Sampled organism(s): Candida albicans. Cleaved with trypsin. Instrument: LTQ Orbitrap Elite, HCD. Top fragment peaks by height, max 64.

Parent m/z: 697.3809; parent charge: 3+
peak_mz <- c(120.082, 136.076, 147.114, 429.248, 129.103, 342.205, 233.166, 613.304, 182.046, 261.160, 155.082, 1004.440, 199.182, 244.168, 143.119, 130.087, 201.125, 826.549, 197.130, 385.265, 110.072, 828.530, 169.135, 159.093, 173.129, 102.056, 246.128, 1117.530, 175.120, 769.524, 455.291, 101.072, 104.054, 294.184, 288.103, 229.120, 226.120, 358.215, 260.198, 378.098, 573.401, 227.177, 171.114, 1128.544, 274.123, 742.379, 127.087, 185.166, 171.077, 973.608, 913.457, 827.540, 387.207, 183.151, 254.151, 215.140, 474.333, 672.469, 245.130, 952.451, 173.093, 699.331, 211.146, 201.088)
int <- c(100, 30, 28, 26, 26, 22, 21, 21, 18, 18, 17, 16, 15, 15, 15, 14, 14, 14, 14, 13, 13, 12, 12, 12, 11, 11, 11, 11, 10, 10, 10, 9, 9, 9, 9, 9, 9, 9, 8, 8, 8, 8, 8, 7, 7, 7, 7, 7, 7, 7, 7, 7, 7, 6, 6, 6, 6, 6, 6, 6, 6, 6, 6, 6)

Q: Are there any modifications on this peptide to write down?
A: Yes. To be listed: oxidation on M2.

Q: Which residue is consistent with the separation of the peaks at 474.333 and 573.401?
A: Gap 99.068: valine (V), residue mass 99.068.

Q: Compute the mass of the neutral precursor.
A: 2089.121 Da; that is (m/z − 1.00728) times 3.

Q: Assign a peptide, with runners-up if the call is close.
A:
1. DM[Oxidation]DIVREEIFGPVVTLIK, probability 99%

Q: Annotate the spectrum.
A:
147.114	y(1) +K
260.198	y(2) +I
474.333	y(4) +TL
573.401	y(5) +V
672.469	y(6) +V
769.524	y(7) +P
385.265	y(7) 2+
826.549	y(8) +G
973.608	y(9) +F
378.098	b(3) +DM[Oxidation]D
1004.440	b(8)
1117.530	b(9) +I
129.103	y(1)-H2O
130.087	y(1)-NH3
254.151	internal-GPV
102.056	imm E
104.054	imm M
120.082	imm F

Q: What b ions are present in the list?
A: b3, b8 and b9.

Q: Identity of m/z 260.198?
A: The peak at m/z 260.198 is y(2): the last 2 residues (IK), charge 1+.

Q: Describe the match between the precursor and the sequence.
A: Against the calculated m/z of 697.3783, the error is +3.8 ppm.

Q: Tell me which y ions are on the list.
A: y1, y2, y4, y5, y6, y7, y8 and y9.